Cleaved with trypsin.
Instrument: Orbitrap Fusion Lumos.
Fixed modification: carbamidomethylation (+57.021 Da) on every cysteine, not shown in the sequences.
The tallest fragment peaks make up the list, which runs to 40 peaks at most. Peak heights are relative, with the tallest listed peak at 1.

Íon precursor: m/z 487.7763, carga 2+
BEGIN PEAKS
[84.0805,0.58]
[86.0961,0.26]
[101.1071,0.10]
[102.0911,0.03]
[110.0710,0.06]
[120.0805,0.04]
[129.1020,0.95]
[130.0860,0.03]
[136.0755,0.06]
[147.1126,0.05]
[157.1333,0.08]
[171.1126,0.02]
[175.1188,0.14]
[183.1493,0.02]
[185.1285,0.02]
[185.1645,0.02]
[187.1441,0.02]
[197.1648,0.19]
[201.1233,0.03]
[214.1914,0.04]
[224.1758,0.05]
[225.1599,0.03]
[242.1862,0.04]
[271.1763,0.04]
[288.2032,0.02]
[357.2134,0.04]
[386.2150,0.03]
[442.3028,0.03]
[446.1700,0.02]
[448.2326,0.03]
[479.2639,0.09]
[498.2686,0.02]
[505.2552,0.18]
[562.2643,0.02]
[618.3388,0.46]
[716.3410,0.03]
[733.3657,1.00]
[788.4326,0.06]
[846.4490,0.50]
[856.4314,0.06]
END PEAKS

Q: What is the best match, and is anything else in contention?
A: KIDLGCIR (99%)

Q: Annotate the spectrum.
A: K-NH3 immonium (84.0805); L/I immonium (86.0961); a1 (101.1071); internal LG (171.1126); y1 (175.1188); a2 (214.1914); b2-H2O (224.1758); b2-NH3 (225.1599); b2 (242.1862); y2-NH3 (271.1763); y2 (288.2032); b3 (357.2134); internal DLGC (446.1700); y3 (448.2326); parent-NH3²⁺ (479.2639); y4 (505.2552); y5 (618.3388); y6-NH3 (716.3410); y6 (733.3657); y7 (846.4490)

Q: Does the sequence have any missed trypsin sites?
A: 1 (after K1).

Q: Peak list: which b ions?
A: b2 and b3.

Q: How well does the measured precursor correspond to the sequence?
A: Since the calculated m/z is 487.7762, the error works out to +0.2 ppm.